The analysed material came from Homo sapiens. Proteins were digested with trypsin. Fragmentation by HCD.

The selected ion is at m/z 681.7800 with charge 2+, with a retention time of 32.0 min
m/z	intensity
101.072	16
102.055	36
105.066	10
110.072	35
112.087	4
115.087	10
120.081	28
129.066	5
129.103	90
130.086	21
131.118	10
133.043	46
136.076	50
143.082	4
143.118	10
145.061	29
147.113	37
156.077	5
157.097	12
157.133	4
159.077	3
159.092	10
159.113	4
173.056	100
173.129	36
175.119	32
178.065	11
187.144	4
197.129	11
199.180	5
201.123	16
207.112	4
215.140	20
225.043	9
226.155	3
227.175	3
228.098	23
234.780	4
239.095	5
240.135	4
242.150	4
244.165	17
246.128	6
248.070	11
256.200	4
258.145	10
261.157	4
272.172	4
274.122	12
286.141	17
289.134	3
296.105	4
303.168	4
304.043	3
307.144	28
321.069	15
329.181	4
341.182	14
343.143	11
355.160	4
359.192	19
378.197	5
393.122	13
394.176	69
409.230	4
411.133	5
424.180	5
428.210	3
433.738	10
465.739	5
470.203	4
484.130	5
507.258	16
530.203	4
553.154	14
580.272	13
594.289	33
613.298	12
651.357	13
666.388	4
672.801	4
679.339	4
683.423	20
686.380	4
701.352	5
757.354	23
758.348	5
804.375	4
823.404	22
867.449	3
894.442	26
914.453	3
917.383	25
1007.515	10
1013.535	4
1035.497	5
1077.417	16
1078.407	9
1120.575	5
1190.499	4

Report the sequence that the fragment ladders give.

The precursor at m/z 681.7800, charge 2+, has a neutral mass of 1361.545 Da.

y series read C-terminus first; origin at water plus a proton (19.018):
y1 147.113: +128.095 = K
y2 307.144: +160.031 = C(+57.02)
y3 394.176: +87.032 = S
y4 507.258: +113.082 = L/I
y5 594.289: +87.031 = S
y6 757.354: +163.065 = Y
y7 917.383: +160.029 = C(+57.02)
y8 1077.417: +160.034 = C(+57.02)
y9 1190.499: +113.082 = L/I
Beyond the last y ion, up to the whole peptide (MH+): 172.05 = a gap that fits D + G (order open)

The b ions, taken from the N-terminus, build up from a proton (1.007):
b? 173.056: +172.049 = a gap that fits D + G (order open)
b? 286.141: +113.085 = L/I

From these steps alone: <gap 172.049>LC(+57.02)C(+57.02)YSLSC(+57.02)K. Read L as L or I.

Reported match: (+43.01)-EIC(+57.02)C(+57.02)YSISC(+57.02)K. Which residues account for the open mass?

172.049 Da is (+43.01)-E, whose residues add up to 172.048.
Peptide mass: 1361.541 Da (calculated).

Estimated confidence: confident
Interpreted peaks: imm. E (102.055); y1-H2O (129.103); y1-NH3 (130.086); imm. C(cam) (133.043); imm. Y (136.076); a1 (145.061); y1 (147.113); b1 (173.056); a2 (258.145); b2 (286.141); y5-NH3++ (289.134); y2 (307.144); internal-C(+57.02)YS-H2O (393.122); y3 (394.176); internal-C(+57.02)YS (411.133); internal-C(+57.02)C(+57.02)Y (484.130); y4 (507.258); y8-H2O++ (530.203); y5 (594.289); y6 (757.354); y7 (917.383); y8 (1077.417); y9 (1190.499)